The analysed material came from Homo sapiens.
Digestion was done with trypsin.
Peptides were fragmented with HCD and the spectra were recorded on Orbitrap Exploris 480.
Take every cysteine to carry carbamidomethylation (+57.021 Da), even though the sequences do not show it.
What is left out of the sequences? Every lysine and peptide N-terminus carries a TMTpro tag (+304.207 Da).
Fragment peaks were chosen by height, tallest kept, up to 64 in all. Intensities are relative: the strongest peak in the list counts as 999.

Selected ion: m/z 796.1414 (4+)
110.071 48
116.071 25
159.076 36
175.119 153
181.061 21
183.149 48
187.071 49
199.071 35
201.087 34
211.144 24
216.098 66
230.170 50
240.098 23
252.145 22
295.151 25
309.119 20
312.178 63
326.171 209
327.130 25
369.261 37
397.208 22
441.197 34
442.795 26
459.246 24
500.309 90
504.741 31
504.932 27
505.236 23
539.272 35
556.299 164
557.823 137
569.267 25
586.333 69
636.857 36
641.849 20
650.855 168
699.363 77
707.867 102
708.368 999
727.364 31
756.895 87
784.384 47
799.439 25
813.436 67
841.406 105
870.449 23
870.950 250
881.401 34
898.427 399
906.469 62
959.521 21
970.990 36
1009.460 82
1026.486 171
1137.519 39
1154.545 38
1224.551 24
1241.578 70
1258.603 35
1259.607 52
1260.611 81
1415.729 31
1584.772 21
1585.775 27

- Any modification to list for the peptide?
  Negative.

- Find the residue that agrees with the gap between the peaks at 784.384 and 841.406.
  Taking the difference yields 57.022, in agreement with glycine (G), residue mass 57.021.

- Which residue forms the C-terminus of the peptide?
  Arginine, written R.

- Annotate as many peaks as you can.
  110.07 is immonium H, 159.08 is GE-CO internal, 175.12 is y1, 183.15 is PL-CO internal, 187.07 is GE internal, 201.09 is AE internal, 211.14 is PL internal, 216.10 is SQ internal, 295.15 is y2-NH3, 312.18 is y2, 326.17 is DPL internal, 369.26 is b1++, 397.21 is PLDA internal, 441.20 is DPLD internal, 442.80 is b2++, 459.25 is y3, 500.31 is b3++, 505.24 is y10-NH3++, 539.27 is y4-NH3, 556.30 is y4, 557.82 is b4++, 569.27 is y11-NH3++, 586.33 is b5++, 641.85 is b6-H2O++, 650.86 is b6++, 699.36 is b7-H2O++, 708.37 is b7++, 727.36 is y6, 756.90 is b8++, 784.38 is y7, 813.44 is b9++, 841.41 is y8, 870.95 is b10++, 881.40 is y9-NH3, 898.43 is y9, 906.47 is b11++, 970.99 is b12++, 1009.46 is y10-NH3, 1026.49 is y10, 1137.52 is y11-NH3, 1154.55 is y11, 1224.55 is y12-NH3, 1241.58 is y12, 1415.73 is b7

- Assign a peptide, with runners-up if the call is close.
  KFDDGEDPLDAESQQGGGGNPFHR
Conf.: 0.99
Alternatives: none found

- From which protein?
  DnaJ homolog subfamily C member 3 (DNAJC3, Q13217), residues 457 to 480.